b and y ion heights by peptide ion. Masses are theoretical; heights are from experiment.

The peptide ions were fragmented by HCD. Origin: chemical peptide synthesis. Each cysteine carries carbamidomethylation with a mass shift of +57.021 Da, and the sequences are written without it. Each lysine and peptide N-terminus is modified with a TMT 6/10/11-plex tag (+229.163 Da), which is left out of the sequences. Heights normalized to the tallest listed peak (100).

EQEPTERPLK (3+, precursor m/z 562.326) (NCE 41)
293.710(11) y3^2+,359.213(35) b1,371.760(16) y4^2+,376.276(52) y1,436.282(4) y5^2+,486.806(2) y6^2+,
487.271(52) b2,489.360(24) y2,535.332(62) y7^2+,550.283(18) b7^2+,586.413(99) y3,599.853(5) y8^2+,
616.314(100) b3,663.883(17) y9^2+,713.367(6) b4,814.414(13) b5,943.457(12) b6,1069.657(12) y7,
1198.699(2) y8

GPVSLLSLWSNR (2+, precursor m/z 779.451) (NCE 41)
175.119(80) y1,287.192(80) b1,289.162(17) y2,376.194(20) y3,384.244(16) b2,483.313(40) b3,
562.273(24) y4,570.345(99) b4,675.357(18) y5,683.429(100) b5,762.389(31) y6,796.513(56) b6,
875.473(24) y7,883.545(84) b7,988.557(17) y8,996.629(22) b8,1075.589(39) y9,1174.658(10) y10,
1182.708(4) b9,1271.711(29) y11

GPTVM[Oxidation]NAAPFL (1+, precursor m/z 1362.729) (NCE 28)
287.192(2) b1,376.223(3) y3,485.292(5) b3,584.361(23) b4,731.396(9) b5,845.439(10) b6,
916.476(35) b7,987.513(100) b8,1076.544(3) y10,1084.566(2) b9,1231.634(9) b10

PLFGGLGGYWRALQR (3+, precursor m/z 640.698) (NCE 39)
175.119(100) y1,303.178(11) y2,322.204(4) y5^2+,327.223(1) b1,415.243(5) y6^2+,416.262(12) y3,
440.307(43) b2,487.299(37) y4,496.775(4) y7^2+,525.286(2) y8^2+,553.796(3) y9^2+,587.375(24) b3,
610.338(4) y10^2+,638.849(6) y11^2+,643.400(2) y5,644.397(13) b4,667.360(28) y12^2+,701.418(82) b5,
717.398(14) b11^2+,740.894(31) y13^2+,752.917(13) b12^2+,797.436(19) y14^2+,809.459(19) b13^2+,814.502(12) b6,
871.524(9) b7,873.488(48) b14^2+,928.545(24) b8,1091.609(11) b9

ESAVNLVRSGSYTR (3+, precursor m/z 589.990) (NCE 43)
175.119(96) y1,276.167(10) y2,359.213(25) b1,413.712(3) y7^2+,439.230(4) y3,446.245(35) b2,
463.246(3) y8^2+,517.282(100) b3,519.788(5) y9^2+,526.262(7) y4,549.827(7) b8^2+,576.810(2) y10^2+,
583.283(20) y5,593.343(1) b9^2+,616.350(61) b4,621.854(4) b10^2+,626.344(2) y11^2+,661.862(3) y12^2+,
665.370(17) b11^2+,670.315(48) y6,705.378(15) y13^2+,730.393(82) b5,746.901(7) b12^2+,797.425(9) b13^2+,
843.477(16) b6,942.546(4) b7

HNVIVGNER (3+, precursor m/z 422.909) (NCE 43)
175.119(31) y1,184.118(19) b1^2+,241.140(56) b2^2+,290.674(6) b3^2+,304.162(4) y2,367.229(100) b1,
418.204(3) y3,475.226(30) y4,481.272(82) b2,482.282(18) b7^2+,574.294(43) y5,580.340(15) b3,
687.378(11) y6,693.424(1) b4

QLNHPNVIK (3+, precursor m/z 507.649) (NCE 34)
245.184(1) y2^2+,351.739(1) y4^2+,358.229(13) b1,361.711(30) b4^2+,376.276(84) y1,400.266(75) y5^2+,
410.237(3) b5^2+,467.259(37) b6^2+,468.795(4) y6^2+,471.313(15) b2,489.360(100) y2,516.793(19) b7^2+,
573.335(4) b8^2+,582.359(2) y8^2+,585.356(79) b3,588.428(46) y3,702.471(31) y4,722.415(68) b4,
799.524(23) y5

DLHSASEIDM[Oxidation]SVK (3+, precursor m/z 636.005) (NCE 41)
298.174(18) b3^2+,341.690(13) b4^2+,345.197(12) b1,376.276(100) y1,377.208(8) b5^2+,420.724(8) b6^2+,
458.281(16) b2,475.344(11) y2,485.246(5) b7^2+,562.376(12) y3,595.340(10) b3,599.301(4) b9^2+,
682.372(4) b4,709.412(2) y4,840.441(2) b6

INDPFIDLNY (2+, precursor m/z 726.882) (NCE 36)
182.081(5) y1,296.124(8) y2,343.254(8) b1,457.297(9) b2,572.324(100) b3,669.377(31) b4,
816.445(78) b5,929.529(10) b6,1044.556(58) b7,1157.640(3) b8

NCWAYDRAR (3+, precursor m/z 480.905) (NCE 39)
175.119(54) y1,201.632(74) y3^2+,246.156(31) y2,259.146(6) y4^2+,340.677(11) y5^2+,344.213(39) b1,
376.196(10) y6^2+,402.257(23) y3,469.236(11) y7^2+,504.244(100) b2,517.284(5) y4,549.251(16) y8^2+,
598.279(19) b7^2+,633.798(12) b8^2+,680.347(6) y5,690.323(29) b3,751.385(5) y6,761.360(23) b4,
924.424(2) b5,1039.450(9) b6